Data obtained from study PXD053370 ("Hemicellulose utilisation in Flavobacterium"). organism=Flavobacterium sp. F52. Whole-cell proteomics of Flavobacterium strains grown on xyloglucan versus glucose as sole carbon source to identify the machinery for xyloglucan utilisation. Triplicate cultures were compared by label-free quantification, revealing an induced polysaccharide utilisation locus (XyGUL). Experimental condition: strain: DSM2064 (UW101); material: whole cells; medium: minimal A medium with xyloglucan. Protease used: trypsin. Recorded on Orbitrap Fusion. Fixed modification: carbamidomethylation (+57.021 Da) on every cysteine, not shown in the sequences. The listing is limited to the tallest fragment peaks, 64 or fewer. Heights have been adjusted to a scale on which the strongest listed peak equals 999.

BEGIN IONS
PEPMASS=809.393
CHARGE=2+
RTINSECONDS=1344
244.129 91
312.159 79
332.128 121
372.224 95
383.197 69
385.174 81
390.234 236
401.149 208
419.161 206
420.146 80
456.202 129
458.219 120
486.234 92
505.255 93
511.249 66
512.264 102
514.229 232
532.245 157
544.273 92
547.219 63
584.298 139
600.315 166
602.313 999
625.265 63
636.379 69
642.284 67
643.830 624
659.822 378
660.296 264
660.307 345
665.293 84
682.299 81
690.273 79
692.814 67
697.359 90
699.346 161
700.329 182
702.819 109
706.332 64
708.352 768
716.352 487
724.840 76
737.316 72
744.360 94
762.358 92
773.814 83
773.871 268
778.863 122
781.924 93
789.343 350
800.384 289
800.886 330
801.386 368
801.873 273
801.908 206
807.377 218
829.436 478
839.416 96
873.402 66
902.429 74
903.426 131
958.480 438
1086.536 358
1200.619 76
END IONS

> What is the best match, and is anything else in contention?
{"AMESLQEINPDKDK": 0.99}

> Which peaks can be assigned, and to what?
{"y2-H2O": 244.129, "b3": 332.128, "y3-H2O": 372.224, "y3": 390.234, "b4-H2O": 401.149, "b4": 419.161, "y4": 505.255, "b5-H2O": 514.229, "b5": 532.245, "y5-H2O": 584.298, "y10^2+": 600.315, "y5": 602.313, "b6-H2O": 642.284, "y11^2+": 643.830, "b6": 660.307, "y12-H2O^2+": 699.346, "y12^2+": 708.352, "y6": 716.352, "y13^2+": 773.871, "b7": 789.343, "parent-H2O^2+": 800.384, "parent-NH3^2+": 800.886, "parent-NH3^2+ M+1": 801.386, "y7": 829.436, "b8": 902.429, "y8": 958.480, "y9": 1086.536}

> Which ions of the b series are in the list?
b3, b4, b5, b6, b7 and b8.

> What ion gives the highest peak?
At m/z 602.313: y5, corresponding to the last 5 residues (PDKDK), charge 1+.